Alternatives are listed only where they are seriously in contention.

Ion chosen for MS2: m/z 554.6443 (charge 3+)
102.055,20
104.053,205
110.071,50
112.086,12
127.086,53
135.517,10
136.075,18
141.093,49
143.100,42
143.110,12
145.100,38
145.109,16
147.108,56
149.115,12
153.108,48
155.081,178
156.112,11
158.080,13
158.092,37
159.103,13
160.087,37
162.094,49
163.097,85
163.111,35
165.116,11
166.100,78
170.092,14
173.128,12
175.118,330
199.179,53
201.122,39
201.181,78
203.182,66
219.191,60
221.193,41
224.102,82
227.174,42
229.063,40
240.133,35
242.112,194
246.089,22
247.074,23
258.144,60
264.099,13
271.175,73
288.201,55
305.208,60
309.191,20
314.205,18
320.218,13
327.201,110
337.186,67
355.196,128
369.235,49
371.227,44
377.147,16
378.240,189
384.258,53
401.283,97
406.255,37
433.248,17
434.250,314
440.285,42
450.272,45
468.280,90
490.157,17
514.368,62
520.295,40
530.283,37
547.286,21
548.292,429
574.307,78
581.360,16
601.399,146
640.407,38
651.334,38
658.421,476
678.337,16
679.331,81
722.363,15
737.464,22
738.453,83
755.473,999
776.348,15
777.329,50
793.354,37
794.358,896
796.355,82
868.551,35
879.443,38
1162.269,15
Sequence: [+304.2054]-ENMDIPGSILIR
How sure: very strong, 99%
Other possibilities: -
Chemical formula: C65[13C]7H124N19[15N]O22S; Precursor error: -0.9 ppm; Intensity explained: 79%; Bond coverage: 11 of 11; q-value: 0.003; Residues the ladder does not order: none
What each peak is: 175.118 (y(1)) | 288.201 (y(2)) | 401.283 (y(3)) | 514.368 (y(4)) | 601.399 (y(5)) | 658.421 (y(6)) | 755.473 (y(7)) | 378.240 (y(7)++) | 868.551 (y(8)) | 434.250 (b(1)) | 548.292 (b(2)) | 679.331 (b(3)) | 794.358 (b(4)) | 158.092 (y(1)-NH3) | 271.175 (y(2)-NH3) | 384.258 (y(3)-NH3) | 640.407 (y(6)-H2O) | 737.464 (y(7)-H2O) | 738.453 (y(7)-NH3) | 369.235 (y(7)-H2O++) | 530.283 (b(2)-H2O) | 776.348 (b(4)-H2O) | 777.329 (b(4)-NH3) | 406.255 (a(1)) | 520.295 (a(2)) | 651.334 (a(3)) | 127.086 (internal-PG-CO) | 155.081 (internal-PG) | 173.128 (internal-SI-CO) | 199.179 (internal-IL-CO) | 201.122 (internal-SI) | 224.102 (internal-PGS-H2O) | 227.174 (internal-IL) | 240.133 (internal-GSI-H2O) | 242.112 (internal-PGS) | 246.089 (internal-NM) | 247.074 (internal-MD) | 258.144 (internal-GSI) | 314.205 (internal-SIL) | 355.196 (internal-IPGS) | 371.227 (internal-GSIL) | 468.280 (internal-PGSIL) | 581.360 (internal-PGSILI) | 102.055 (imm(E)) | 104.053 (imm(M)) | 112.086 (imm(R-NH3)) | 305.208 (tag ion)

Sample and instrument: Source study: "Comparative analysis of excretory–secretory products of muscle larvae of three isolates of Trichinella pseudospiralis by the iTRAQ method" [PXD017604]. Sample species: Trichinella pseudospiralis. Digestion: trypsin. The mass spectrometer used for acquisition was Q Exactive.